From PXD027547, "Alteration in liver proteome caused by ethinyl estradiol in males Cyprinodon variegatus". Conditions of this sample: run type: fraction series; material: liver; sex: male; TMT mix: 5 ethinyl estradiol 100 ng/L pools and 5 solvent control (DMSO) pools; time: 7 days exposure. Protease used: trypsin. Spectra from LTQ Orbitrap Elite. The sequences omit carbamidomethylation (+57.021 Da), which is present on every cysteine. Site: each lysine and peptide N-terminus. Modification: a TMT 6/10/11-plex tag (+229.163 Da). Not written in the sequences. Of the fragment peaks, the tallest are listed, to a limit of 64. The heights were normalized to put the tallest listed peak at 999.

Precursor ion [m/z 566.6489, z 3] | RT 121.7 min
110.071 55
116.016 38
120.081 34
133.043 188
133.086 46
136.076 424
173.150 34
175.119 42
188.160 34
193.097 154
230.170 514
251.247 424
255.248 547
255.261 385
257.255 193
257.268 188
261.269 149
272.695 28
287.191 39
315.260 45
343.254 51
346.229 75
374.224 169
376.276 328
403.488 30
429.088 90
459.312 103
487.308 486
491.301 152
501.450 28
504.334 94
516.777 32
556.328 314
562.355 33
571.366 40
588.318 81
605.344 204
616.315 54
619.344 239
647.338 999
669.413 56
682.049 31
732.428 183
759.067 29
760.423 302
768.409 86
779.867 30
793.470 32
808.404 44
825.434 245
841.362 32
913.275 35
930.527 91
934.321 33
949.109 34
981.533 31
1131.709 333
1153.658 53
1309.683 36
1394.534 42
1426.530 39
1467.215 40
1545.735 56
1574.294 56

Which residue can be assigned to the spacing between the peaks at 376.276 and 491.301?
For a gap of 115.025, the match is aspartate (D), with residue mass 115.027.

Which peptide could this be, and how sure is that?
GSLCLLGYNDK
How sure: 99%
Also possible: none close

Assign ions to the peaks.
133.043 is imm C(cam); 136.076 is imm Y; 230.170 is tag ion; 287.191 is b1; 346.229 is a2; 374.224 is b2; 376.276 is y1; 459.312 is a3; 487.308 is b3; 491.301 is y2; 588.318 is y3-NH3; 605.344 is y3; 619.344 is a4; 647.338 is b4; 732.428 is a5; 760.423 is b5; 768.409 is y4; 808.404 is y5-NH3; 825.434 is y5; 930.527 is b7

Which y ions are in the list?
y1, y2, y3, y4 and y5.

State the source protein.
FinTRIM family, member 82 (A0A3Q2D7F3), residues 483 to 493.